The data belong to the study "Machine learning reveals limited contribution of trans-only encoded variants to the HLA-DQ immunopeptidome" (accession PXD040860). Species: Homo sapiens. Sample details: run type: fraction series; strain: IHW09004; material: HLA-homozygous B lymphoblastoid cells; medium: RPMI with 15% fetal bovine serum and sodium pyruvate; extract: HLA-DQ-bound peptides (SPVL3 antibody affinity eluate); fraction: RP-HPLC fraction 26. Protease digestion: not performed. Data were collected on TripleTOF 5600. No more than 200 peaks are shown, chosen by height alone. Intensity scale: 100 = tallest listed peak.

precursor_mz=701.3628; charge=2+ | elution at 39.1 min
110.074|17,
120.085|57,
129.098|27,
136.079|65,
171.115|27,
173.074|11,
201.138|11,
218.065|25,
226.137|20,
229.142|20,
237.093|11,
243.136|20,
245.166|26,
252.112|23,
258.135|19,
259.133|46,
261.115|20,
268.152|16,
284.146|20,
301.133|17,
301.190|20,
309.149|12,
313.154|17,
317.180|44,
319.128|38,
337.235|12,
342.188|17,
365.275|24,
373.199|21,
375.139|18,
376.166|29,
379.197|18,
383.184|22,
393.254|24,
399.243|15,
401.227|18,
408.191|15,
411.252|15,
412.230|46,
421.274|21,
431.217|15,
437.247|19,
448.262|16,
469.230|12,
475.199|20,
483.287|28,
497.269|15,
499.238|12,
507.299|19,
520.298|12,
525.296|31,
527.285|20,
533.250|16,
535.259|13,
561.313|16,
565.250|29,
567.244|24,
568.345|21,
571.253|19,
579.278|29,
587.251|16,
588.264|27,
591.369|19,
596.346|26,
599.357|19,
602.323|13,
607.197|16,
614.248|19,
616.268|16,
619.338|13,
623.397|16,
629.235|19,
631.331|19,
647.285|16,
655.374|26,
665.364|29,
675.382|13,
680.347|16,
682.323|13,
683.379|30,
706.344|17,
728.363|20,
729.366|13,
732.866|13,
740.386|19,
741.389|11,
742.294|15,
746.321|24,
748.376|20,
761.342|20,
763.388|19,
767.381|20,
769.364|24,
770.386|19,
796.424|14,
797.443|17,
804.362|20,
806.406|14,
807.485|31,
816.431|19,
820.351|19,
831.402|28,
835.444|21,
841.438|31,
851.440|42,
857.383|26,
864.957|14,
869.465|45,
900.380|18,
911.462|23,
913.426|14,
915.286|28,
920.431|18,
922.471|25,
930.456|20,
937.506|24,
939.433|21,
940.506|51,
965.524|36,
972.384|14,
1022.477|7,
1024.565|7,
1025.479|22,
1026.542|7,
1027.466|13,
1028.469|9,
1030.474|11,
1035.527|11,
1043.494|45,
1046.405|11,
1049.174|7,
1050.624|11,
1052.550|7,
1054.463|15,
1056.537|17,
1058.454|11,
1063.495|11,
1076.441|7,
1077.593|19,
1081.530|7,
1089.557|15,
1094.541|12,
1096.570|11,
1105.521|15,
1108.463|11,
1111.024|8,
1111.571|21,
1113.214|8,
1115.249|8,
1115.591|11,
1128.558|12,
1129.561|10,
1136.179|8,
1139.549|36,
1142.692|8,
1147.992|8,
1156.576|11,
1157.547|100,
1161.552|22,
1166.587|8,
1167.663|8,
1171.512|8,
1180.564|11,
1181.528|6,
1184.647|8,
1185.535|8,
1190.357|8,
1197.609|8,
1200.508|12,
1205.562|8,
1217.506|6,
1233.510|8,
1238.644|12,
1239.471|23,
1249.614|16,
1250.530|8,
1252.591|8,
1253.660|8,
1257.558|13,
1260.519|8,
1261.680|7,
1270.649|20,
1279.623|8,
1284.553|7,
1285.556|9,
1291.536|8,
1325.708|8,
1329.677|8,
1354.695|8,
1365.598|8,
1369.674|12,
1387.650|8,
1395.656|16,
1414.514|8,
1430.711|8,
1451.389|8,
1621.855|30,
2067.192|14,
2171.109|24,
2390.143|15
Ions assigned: 806.41 is y7 | 525.30 is b5 | 596.35 is b6 | 683.38 is b7 | 869.47 is b8 | 940.51 is b9 | 1043.49 is b10 | 1157.55 is b11 | 1270.65 is b12 | 507.30 is b5-H2O | 665.36 is b7-H2O | 851.44 is b8-H2O | 922.47 is b9-H2O | 1025.48 is b10-H2O | 1139.55 is b11-H2O | 1252.59 is b12-H2O | 1253.66 is b12-NH3 | 568.35 is a6 | 655.37 is a7 | 1129.56 is a11 | 412.23 is int(PVSQ)
Suggested sequence: LPVSQASWACNLI (0.95)
Modifications: none
Formula: C63H100N16O18S
Cleavages seen: 8 of 12
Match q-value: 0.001
Neutral mass: 1400.711 Da